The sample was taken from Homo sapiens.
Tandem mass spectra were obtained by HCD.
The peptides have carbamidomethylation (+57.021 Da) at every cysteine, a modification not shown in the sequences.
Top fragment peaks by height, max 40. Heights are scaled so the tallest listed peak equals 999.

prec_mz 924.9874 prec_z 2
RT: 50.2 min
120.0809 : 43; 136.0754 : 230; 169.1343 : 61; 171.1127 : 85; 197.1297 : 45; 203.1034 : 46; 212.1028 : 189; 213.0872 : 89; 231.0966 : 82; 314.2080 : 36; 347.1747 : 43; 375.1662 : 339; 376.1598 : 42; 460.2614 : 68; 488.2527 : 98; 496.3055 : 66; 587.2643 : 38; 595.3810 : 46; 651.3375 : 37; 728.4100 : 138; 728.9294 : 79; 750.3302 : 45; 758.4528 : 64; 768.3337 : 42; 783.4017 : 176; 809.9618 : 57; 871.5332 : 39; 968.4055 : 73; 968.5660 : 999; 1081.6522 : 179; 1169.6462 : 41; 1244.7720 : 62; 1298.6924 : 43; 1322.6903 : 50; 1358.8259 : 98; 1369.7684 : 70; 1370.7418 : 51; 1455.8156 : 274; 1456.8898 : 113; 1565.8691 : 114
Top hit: ETYPNYLPLYVARLH
Posterior probability: 0.90
Chemical formula: C88H129N21O23
Share of listed intensity explained: 64%
Bond coverage: 5 of 14
From protein: Tripeptidyl-peptidase 2 (TPP2, P29144)
Observed mass: 1847.960 Da
Residues the ladder does not order: E1-T2, P4-Y6, P8-V11, A12-H15
Fragment ions: 968.5660 (y8), 375.1662 (int. YPN), 1455.8156 (y12), 136.0754 (Y immonium), 212.1028 (int. PN), 1081.6522 (y9), 728.4100 (y12(2+)), 488.2527 (int. PNYL), 213.0872 (b2-18), 171.1127 (int. VA), 231.0966 (b2), 496.3055 (y4), 203.1034 (a2), 768.3337 (b6)